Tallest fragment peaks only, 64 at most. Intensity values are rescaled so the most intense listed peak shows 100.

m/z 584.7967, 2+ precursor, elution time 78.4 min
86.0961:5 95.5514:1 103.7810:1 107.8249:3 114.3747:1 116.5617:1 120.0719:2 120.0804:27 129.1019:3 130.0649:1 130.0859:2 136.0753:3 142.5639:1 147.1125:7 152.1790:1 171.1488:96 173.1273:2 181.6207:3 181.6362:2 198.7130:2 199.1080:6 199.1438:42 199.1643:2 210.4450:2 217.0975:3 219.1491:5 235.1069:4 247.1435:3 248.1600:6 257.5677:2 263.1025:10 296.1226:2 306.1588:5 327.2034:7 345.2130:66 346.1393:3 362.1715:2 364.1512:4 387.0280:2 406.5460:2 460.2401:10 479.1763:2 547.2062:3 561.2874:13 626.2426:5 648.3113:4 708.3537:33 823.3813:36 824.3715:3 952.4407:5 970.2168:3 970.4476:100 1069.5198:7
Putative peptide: VVFDFTDPTK (near certain)
Mods: none | Calculated monoisotopic mass: 1167.5812 Da | Precursor error: -2.0 ppm | Bond coverage: 9 of 9 | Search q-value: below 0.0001 | Observed mass: 1167.579 Da | Residues whose order the peaks leave open: none
Annotation: 147.1125: y1, 248.1600: y2, 345.2130: y3, 460.2401: y4, 561.2874: y5, 708.3537: y6, 823.3813: y7, 970.4476: y8, 1069.5198: y9, 199.1438: b2, 129.1019: y1-H2O, 130.0859: y1-NH3, 327.2034: y3-H2O, 952.4407: y8-H2O, 171.1488: a2, 199.1080: int PT, 219.1491: int VF-CO, 235.1069: int FD-CO, 247.1435: int VF, 263.1025: int FD, 346.1393: int DFT-H2O, 362.1715: int VFD, 364.1512: int DFT, 479.1763: int DFTD, 120.0804: immonium F

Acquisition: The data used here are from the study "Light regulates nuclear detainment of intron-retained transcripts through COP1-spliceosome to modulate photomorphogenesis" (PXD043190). Sample source (organism): Arabidopsis thaliana. Immunoprecipitation of tagged DCS proteins, on-bead Lys-C/trypsin digestion, StageTip cleanup; Easy-nLC 1200 with a 35 cm C18 column, 75 min gradient; Orbitrap Eclipse DDA with HCD fragmentation and ion-trap MS2. The sample: genotype: DCS2 overexpression (YFP tag); treatment: immunoprecipitation bait DCS2 (YFP tag). Proteolysis: trypsin. Fragmented using HCD.